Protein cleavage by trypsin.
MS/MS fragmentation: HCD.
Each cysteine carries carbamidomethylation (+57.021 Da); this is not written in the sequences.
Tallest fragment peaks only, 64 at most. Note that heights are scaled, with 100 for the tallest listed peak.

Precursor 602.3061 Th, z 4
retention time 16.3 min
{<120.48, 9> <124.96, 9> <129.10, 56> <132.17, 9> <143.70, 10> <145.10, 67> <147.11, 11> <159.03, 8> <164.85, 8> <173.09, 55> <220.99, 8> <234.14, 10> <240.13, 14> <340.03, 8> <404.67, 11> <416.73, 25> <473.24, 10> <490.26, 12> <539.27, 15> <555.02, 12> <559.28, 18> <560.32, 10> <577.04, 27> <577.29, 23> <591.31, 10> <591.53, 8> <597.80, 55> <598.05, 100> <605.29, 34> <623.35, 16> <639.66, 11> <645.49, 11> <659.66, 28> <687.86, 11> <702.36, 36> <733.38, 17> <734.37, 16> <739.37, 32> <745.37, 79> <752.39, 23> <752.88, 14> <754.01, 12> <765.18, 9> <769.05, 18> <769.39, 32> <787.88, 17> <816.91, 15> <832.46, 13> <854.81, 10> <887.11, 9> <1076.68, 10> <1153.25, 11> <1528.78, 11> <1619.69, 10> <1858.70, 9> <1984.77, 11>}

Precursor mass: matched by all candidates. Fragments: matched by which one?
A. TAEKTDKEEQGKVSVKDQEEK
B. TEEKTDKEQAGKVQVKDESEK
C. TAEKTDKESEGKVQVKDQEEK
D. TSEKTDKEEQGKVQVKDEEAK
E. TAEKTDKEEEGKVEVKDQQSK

E, which is TAEKTDKEEEGKVEVKDQQSK.

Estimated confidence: confident, 99%
Marked peaks:
- 129.10: y1-H2O
- 145.10: a2
- 147.11: y1
- 173.09: b2
- 234.14: y2
- 416.73: y7^2
- 473.24: y4-NH3
- 490.26: y4
- 559.28: y19^4
- 577.04: y20^4
- 577.29: y20^4 M+1
- 597.80: parent-H2O^4
- 598.05: parent-NH3^4
- 605.29: y5
- 639.66: b17^3
- 659.66: y17^3
- 687.86: y12^2
- 702.36: y18^3
- 733.38: y6
- 745.37: y19^3
- 752.39: y13^2
- 769.05: y20^3
- 769.39: y20^3 M+1
- 787.88: b14^2
- 816.91: y14^2
- 832.46: y7